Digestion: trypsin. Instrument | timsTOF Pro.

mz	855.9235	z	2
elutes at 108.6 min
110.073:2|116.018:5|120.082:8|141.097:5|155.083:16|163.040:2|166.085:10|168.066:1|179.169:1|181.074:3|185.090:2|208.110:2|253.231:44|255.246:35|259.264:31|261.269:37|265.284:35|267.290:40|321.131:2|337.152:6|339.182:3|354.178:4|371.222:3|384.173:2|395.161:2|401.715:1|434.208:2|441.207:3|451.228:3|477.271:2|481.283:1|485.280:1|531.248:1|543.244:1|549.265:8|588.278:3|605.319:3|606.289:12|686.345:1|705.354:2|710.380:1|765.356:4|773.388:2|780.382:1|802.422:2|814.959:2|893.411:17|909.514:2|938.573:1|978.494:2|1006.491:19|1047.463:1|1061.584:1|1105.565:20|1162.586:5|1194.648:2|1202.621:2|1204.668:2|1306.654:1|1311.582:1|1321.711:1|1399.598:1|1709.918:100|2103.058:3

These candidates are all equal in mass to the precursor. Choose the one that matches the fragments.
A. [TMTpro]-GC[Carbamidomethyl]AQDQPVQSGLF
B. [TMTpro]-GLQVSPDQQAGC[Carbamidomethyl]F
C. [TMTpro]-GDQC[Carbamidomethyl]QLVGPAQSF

Answer: C ([TMTpro]-GDQC[Carbamidomethyl]QLVGPAQSF). Match counts for b and y ions: 1 for A, 1 for B and 11 for C.

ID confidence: 99%
Peak assignments: 166.085 is y1 | 549.265 is y5 | 606.289 is y6 | 705.354 is y7 | 477.271 is b2 | 605.319 is b3 | 765.356 is b4 | 893.411 is b5 | 1006.491 is b6 | 1105.565 is b7 | 1162.586 is b8 | 434.208 is y4-H2O | 531.248 is y5-H2O | 588.278 is y6-H2O | 978.494 is a6 | 354.178 is internal-GPAQ | 120.082 is imm. F